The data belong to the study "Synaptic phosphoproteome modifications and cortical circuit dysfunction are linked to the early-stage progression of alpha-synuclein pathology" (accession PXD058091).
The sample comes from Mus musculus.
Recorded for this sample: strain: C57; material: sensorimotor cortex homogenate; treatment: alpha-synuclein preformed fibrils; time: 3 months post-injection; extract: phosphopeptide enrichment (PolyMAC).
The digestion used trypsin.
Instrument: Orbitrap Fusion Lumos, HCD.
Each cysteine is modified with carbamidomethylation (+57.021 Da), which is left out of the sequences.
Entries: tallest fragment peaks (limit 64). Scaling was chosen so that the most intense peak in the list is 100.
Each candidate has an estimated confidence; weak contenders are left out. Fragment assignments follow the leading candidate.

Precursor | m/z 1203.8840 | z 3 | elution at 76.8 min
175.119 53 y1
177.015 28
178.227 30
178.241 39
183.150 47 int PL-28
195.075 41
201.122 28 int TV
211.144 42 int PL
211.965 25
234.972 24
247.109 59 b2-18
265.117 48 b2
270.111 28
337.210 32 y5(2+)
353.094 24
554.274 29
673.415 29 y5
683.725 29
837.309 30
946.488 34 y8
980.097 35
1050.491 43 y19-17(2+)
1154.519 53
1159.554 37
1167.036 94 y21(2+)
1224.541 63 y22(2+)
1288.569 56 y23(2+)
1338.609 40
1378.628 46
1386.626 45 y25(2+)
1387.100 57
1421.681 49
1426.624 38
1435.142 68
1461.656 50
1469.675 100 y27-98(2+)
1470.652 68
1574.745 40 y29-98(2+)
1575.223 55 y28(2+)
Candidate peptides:
* YTVPLPS(+79.97)PVQDSENLSGESGSFYEGTDDKVRR - 90%
Precursor mass error: -0.2 ppm | Explained intensity: 50% | Bond coverage: 9 of 31 | Protein match: Microtubule-associated protein 2 (Map2, P20357) | Position in protein: 877-908 | Species: Mus musculus | Measured neutral mass: 3608.630 Da | Order not fixed by the main ion series: Y1-T2, V3-P4, L5-S7, P8-V9, S12-E24, G25-D27, D28-R31